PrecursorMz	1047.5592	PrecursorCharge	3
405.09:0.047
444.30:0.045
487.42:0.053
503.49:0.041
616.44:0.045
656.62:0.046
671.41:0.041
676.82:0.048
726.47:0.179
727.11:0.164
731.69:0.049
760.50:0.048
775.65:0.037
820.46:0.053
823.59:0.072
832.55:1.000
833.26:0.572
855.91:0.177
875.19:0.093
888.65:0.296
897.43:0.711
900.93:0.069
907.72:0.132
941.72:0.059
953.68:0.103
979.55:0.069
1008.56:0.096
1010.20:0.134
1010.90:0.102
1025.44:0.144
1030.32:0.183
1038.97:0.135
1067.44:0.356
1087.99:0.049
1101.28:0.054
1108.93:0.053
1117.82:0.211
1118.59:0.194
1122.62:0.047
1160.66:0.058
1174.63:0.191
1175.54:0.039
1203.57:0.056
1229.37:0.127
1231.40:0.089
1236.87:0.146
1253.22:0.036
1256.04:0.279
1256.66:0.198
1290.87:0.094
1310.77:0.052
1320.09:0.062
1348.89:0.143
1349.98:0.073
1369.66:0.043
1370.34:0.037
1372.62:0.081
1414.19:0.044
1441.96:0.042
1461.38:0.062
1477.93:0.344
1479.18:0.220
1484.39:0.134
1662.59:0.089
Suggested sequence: FLE(+14.02)VQYLTGGLIEPDTPGRVPLDEALQR - 0.85 or anything else - 0.15
Mods: methylation on E3
Theoretical neutral mass: 3139.6554 Da
Source protein: Plectin (PLEC, Q15149)
Organism: Homo sapiens
Precursor neutral mass: 3139.656 Da
Residues whose order the peaks leave open: F1-E3, P14-D15, T16-V20, P21-D23, A25-R28
Peaks accounted for: 832.55 y15++ | 897.43 y16++ | 1067.44 y20++ | 1477.93 b13 | 1256.04 y23++ | 1117.82 y21++ | 1174.63 y22++ | 726.47 y13++ | 1236.87 y11-NH3 | 1348.89 b12 | 1038.97 y19++ | 1010.20 y18++ | 907.72 b7 | 953.68 y17++ | 1008.56 b8 | 1349.98 b12 isotope | 823.59 y15-H2O++ | 1320.09 y24++ | 941.72 y8 | 487.42 y4 | 1310.77 y24-H2O++ | 1122.62 b10 | 616.44 y5 | 1369.66 y25++ | 503.49 b4

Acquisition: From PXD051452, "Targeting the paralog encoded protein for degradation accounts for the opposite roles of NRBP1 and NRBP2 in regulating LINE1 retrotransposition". Species sampled: Homo sapiens. Sample details: strain: MCF-7; material: cells; extract: immunoprecipitate, in-gel trypsin digest. Peptides were produced with trypsin as the protease. Fragment m/z values are accurate only to about 0.5.